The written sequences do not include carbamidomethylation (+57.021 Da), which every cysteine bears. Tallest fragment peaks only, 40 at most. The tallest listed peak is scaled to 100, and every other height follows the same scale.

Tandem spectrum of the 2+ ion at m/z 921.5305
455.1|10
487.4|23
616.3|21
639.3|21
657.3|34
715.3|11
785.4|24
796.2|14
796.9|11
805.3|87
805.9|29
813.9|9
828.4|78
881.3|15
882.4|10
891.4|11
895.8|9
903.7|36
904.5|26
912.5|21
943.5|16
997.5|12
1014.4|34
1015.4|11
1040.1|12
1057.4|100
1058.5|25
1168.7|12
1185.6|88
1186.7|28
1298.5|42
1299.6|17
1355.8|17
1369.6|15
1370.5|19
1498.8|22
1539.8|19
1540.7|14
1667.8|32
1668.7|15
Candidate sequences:
* SKQEALKNDLVEALKR | 99%
Modified residues: none
Calculated mass: 1841.0371 Da
Precursor mass error: +5.1 ppm
Cleavages seen: 12 of 15
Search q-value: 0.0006
Protein: F-actin-capping protein subunit beta (CAPZB, P47756)
Position in protein: 253-268
Taxon: Homo sapiens
Precursor neutral mass: 1841.046 Da
Stretches of unproven order: S1-K2, A5-L6, A13-L14
Assignments:
455.1|10 b4-H2O
487.4|23 y4
616.3|21 y5
639.3|21 b6-H2O
657.3|34 b6
715.3|11 y6
785.4|24 b7
796.2|14 unknown
796.9|11 unknown
805.3|87 unknown
805.9|29 unknown
813.9|9 y14++
828.4|78 y7
881.3|15 b8-H2O
882.4|10 unknown
891.4|11 unknown
895.8|9 unknown
903.7|36 unknown
904.5|26 unknown
912.5|21 parent-H2O++
943.5|16 y8
997.5|12 unknown
1014.4|34 b9
1015.4|11 b9 13C
1040.1|12 unknown
1057.4|100 y9
1058.5|25 y9 13C
1168.7|12 unknown
1185.6|88 y10
1186.7|28 y10 13C
1298.5|42 unknown
1299.6|17 unknown
1355.8|17 b12
1369.6|15 y12
1370.5|19 unknown
1498.8|22 y13
1539.8|19 b14
1540.7|14 b14 13C
1667.8|32 b15
1668.7|15 b15 13C

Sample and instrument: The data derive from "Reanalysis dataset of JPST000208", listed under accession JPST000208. The origin of the sample is Homo sapiens. Experimental condition: material: cultured cells; health: colorectal cancer; mixed cell lines: SW480 (non-metastatic) and SW620 (metastatic). For digestion, trypsin was used. What were the spectra measured on? LTQ Orbitrap Velos. Low-resolution MS/MS; allow 0.5 m/z on fragment masses.